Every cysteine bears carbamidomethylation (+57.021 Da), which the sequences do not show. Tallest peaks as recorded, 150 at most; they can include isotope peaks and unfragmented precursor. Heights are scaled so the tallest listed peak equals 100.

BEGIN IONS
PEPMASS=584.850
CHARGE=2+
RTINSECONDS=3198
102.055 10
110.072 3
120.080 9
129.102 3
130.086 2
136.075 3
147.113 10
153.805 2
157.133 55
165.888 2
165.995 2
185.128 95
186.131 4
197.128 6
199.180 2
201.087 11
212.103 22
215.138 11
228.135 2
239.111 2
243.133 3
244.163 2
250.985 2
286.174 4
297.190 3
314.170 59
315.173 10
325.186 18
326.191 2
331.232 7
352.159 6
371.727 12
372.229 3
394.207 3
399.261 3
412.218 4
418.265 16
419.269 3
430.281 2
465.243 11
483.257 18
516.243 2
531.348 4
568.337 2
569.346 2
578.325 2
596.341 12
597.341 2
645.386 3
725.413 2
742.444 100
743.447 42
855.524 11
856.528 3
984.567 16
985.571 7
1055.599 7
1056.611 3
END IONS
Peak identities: immonium E 102.06 | y1-H2O 129.10 | y1-NH3 130.09 | y1 147.11 | a2 157.13 | b2 185.13 | b2 M+1 186.13 | int AE 201.09 | int PN 212.10 | int EI-CO 215.14 | int NI 228.14 | int EI 243.13 | a3 286.17 | b3 314.17 | b3 M+1 315.17 | int IPN 325.19 | int IPN M+1 326.19 | y3 331.23 | y7 2+ 371.73 | y7 2+ M+1 372.23 | int PNIS 412.22 | y4 418.27 | y4 M+1 419.27 | int PNISA 483.26 | y5 531.35 | int PNISAI 596.34 | int PNISAI M+1 597.34 | y6 645.39 | y7-NH3 725.41 | y7 742.44 | y7 M+1 743.45 | y8 855.52 | y8 M+1 856.53 | y9 984.57 | y9 M+1 985.57 | y10 1055.60 | y10 M+1 1056.61
Possible identities:
#1 LAEIPNISAIK (99%)
Modifications: none
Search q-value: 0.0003
Precursor neutral mass: 1167.685 Da
Order taken from the database: A9-I10

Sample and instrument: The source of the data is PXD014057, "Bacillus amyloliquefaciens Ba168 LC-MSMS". Biological source: Bacillus amyloliquefaciens. Recorded for this sample: strain: Ba168 (CGMCC 6462); material: culture supernatant proteins; medium: inorganic nitrogen medium (glucose, ammonium sulfate); time: 72 h; extract: ammonium sulfate precipitate, tryptic digest. The peptides result from digestion with trypsin. Tandem mass spectra were obtained on Q Exactive.